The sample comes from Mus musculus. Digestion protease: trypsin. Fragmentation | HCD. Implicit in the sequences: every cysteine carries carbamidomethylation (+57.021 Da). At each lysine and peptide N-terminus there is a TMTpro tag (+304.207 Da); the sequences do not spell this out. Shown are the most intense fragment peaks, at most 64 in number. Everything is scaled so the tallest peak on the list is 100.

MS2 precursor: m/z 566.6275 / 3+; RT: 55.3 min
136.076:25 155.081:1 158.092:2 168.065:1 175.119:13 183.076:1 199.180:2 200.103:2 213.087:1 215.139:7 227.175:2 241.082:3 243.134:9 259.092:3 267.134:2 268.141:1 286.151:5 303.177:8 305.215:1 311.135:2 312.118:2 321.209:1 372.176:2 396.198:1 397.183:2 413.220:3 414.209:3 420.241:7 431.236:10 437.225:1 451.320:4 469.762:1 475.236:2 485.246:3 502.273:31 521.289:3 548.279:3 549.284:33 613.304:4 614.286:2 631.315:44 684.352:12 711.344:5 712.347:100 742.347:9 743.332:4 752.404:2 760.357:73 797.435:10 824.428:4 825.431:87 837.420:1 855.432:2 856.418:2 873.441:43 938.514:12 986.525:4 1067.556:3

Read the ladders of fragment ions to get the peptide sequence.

A neutral mass of 1696.861 Da follows from the precursor at m/z 566.6275 with charge 3+.

y ladder from the C-terminus, baseline water + proton = 19.018:
y1 175.119: +156.101 = R
y2 303.177: +128.058 = Q
y3 431.236: +128.059 = Q
y4 502.273: +71.037 = A
y5 631.315: +129.042 = E
y6 760.357: +129.042 = E
y7 873.441: +113.084 = L/I
y8 986.525: +113.084 = L/I
The gap from the last y ion to the whole peptide (MH+) is 711.34, which corresponds to a stretch of undetermined residues

Here is the b series, read from the N-terminus and starting from a proton (1.007):
b1 420.241: +419.234 = D with the terminal +304.21
b2 549.284: +129.043 = E
b3 712.347: +163.063 = Y
b4 825.431: +113.084 = L/I
b5 938.514: +113.083 = L/I
b6 1067.556: +129.042 = E

Peptide: DEYLLEEAQQR | calculated mass: 1696.859 Da. The steps do not tell L from I, so the letters chosen there are not shown by the ladders.

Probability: 99%
Fragment annotation:
imm(Y)	136.076
y(1)-NH3	158.092
y(1)	175.119
internal LL-CO	199.180
internal AQ	200.103
internal LE-CO	215.139
internal LL	227.175
internal EE-H2O	241.082
internal LE	243.134
internal EE	259.092
y(2)-NH3	286.151
y(2)	303.177
whole tag	305.215
internal LEE	372.176
y(3)-NH3	414.209
b(1)	420.241
y(3)	431.236
y(7) 2+	437.225
y(4)-NH3	485.246
y(4)	502.273
a(2)	521.289
b(2)	549.284
y(5)-H2O	613.304
y(5)-NH3	614.286
y(5)	631.315
a(3)	684.352
b(3)	712.347
y(6)-H2O	742.347
y(6)-NH3	743.332
y(6)	760.357
a(4)	797.435
b(4)	825.431
y(7)-H2O	855.432
y(7)-NH3	856.418
y(7)	873.441
b(5)	938.514
y(8)	986.525
b(6)	1067.556